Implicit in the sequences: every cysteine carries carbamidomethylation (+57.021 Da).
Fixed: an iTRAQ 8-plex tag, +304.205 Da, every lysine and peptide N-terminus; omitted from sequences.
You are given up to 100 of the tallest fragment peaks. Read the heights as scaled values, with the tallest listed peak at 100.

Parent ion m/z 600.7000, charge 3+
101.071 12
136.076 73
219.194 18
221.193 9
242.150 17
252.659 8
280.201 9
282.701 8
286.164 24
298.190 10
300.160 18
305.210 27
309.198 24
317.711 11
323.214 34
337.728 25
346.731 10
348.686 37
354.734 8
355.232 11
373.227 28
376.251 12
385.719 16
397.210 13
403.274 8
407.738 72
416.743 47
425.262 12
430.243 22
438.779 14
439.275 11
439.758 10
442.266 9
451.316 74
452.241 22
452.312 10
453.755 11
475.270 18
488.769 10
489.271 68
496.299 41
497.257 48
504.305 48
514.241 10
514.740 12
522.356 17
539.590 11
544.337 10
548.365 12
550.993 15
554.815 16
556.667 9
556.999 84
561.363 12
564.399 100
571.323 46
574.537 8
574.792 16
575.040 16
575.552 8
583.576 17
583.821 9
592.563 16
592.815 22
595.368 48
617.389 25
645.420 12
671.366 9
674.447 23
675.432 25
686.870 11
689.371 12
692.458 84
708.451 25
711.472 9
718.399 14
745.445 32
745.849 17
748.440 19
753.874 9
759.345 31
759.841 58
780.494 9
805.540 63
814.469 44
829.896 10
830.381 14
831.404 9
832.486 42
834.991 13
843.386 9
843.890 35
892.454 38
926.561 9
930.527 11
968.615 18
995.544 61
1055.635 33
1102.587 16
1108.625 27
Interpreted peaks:
564.399,y2
282.701,y2²⁺
692.458,y3
346.731,y3²⁺
805.540,y4
403.274,y4²⁺
968.615,y5
1055.635,y6
376.251,b1
504.305,b2
617.389,b3
745.445,b4
832.486,b5
995.544,b6
1108.625,b7
834.991,b9²⁺
674.447,y3-H2O
675.432,y3-NH3
814.469,b5-H2O
101.071,imm(Q)
136.076,imm(Y)
305.210,tag ion
ID: AQLQSYLQKL
How sure: firm
Calculated mass: 1799.0766 Da | Matched intensity: 33% | Cleavages seen: 9 of 9 | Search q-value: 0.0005 | From protein: Beta-catenin-like protein 1 N-terminal domain-containing protein (PTTT1_LOCUS11729, A0A8J9TH50) | Protein's organism: Phaeodactylum tricornutum | Order taken from the database: none

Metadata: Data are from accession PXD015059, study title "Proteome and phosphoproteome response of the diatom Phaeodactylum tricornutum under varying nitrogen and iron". Sample origin: Phaeodactylum tricornutum. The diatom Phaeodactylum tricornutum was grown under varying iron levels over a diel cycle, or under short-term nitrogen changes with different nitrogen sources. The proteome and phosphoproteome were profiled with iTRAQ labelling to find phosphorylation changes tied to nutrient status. Conditions of this sample: material: cells. Protein cleavage by trypsin. Acquired on LTQ Orbitrap Velos.